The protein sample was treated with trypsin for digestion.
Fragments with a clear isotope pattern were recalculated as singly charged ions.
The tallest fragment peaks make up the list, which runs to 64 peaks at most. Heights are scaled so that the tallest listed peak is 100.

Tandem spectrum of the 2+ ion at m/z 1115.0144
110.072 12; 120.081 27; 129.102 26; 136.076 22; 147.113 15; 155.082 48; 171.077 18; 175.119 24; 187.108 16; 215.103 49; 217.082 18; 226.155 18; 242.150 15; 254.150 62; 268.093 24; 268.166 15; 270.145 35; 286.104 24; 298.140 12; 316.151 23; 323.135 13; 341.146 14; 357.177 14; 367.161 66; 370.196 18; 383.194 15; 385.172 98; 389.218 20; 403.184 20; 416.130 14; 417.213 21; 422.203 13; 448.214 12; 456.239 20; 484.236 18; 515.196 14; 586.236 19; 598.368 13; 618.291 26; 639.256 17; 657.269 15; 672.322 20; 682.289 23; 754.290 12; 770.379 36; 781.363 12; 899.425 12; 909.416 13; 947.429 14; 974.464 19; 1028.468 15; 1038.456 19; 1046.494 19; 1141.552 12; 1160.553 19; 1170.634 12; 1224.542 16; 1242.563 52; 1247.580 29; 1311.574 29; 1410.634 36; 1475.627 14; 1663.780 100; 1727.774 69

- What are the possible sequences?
  VDTSVPGVYSWEQVMEM(+15.99)GAK
P(correct): 95%

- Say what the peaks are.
  1663.78: y15-CH4SO+; 385.17: b4-H2O+; 1727.77: y15+; 254.15: int(VPG); 215.10: b2+; 1410.63: y12-CH4SO+; 1311.57: y11+; 1247.58: y11-CH4SO+; 618.29: y6-CH4SO+; 129.10: y1-H2O+; 316.15: b3+; 682.29: y6+; 136.08: Imm-Y; 417.21: int(PGVY); 403.18: b4+; 974.46: y9-CH4SO+; 1038.46: y9+; 484.24: b5-H2O+; 1224.54: y10+; 187.11: a2+; 147.11: y1+; 357.18: int(EQV); 422.20: y4+; 909.42: y8+; 781.36: y7+; 298.14: b3-H2O+

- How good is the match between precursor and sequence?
  The theoretical m/z is 1115.0138, which gives an error of +0.6 ppm.

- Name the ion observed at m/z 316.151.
  The signal at m/z 316.151 is annotated b3+: the first 3 residues (VDT), charge 1+.

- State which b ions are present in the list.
  b2, b3 and b4.

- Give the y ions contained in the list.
  y1, y4, y6, y7, y8, y9, y10, y11 and y15.